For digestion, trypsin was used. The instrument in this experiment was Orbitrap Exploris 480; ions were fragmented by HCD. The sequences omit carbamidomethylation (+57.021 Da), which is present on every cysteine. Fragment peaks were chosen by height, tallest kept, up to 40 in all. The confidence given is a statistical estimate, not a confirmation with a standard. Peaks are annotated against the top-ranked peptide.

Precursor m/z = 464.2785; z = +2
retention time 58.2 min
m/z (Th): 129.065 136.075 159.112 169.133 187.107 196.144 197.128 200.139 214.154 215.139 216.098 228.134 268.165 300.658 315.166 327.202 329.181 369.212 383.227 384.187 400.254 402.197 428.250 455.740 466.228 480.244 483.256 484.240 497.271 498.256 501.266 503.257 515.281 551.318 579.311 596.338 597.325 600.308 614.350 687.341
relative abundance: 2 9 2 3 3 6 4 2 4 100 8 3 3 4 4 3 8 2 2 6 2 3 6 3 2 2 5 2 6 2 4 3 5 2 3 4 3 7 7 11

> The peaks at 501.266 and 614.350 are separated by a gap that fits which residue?
Observed difference: 113.084. Matching residue: leucine or isoleucine (L/I). Residue mass: 113.084.

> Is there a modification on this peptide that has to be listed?
No reportable modification.

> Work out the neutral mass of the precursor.
(m/z − 1.00728) × 2 = 926.542 Da.

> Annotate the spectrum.
* 159.11 = a2
* 187.11 = b2
* 197.13 = y2-H2O
* 200.14 = internal-NI-CO
* 215.14 = y2
* 216.10 = internal-TN
* 228.13 = internal-NI
* 268.17 = b3-H2O
* 315.17 = internal-VTN
* 327.20 = internal-NIV
* 329.18 = internal-TNI
* 369.21 = b4-H2O
* 402.20 = internal-SVTN
* 428.25 = internal-VTNI
* 483.26 = b5-H2O
* 484.24 = b5-NH3
* 501.27 = b5
* 596.34 = b6-H2O
* 597.33 = b6-NH3
* 614.35 = b6

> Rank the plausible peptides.
1. VSVTNIVPV (very strong)

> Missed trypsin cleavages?
No.

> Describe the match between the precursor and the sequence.
theoretical_mz=464.2791; error=-1.3 ppm.

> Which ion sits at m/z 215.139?
The peak at m/z 215.139 belongs to y2, i.e. the last 2 residues (PV), charge 1+.

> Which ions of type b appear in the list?
b2, b5 and b6.